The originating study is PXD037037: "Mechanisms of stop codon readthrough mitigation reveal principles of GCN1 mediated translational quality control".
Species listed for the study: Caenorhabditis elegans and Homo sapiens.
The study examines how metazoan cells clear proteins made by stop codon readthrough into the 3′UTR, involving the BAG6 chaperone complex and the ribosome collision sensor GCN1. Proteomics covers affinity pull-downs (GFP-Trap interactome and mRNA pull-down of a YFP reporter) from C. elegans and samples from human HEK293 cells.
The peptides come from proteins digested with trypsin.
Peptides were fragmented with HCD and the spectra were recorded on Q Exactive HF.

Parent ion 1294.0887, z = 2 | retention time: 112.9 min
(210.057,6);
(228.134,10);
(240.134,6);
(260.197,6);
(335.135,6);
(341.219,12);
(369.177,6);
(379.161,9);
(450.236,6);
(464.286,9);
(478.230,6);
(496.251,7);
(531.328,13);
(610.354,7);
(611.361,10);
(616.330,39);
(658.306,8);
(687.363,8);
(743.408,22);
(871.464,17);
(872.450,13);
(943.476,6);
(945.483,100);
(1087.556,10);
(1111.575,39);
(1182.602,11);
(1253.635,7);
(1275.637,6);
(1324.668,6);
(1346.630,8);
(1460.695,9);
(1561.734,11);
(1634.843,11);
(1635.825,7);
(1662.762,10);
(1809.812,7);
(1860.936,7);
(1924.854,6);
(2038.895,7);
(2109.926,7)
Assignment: YTNVANDFTTNC(cam)VTDQPDATLAR (firm)
Monoisotopic mass: 2586.1656 Da
Precursor error: -1.1 ppm
Share of listed intensity explained: 30%
Source protein: EGF-like domain-containing protein (kola-5, Q9XUF9)
Neutral mass: 2586.163 Da
Matched peaks: y(5) 531.33, y(7) 743.41, y(8) 871.46, y(10) 1087.56, y(12) 1346.63, y(13) 1460.70, y(14) 1561.73, y(15) 1662.76, y(16) 1809.81, y(17) 1924.85, y(18) 2038.90, y(19) 2109.93, b(3) 379.16, b(4) 478.23, a(4) 450.24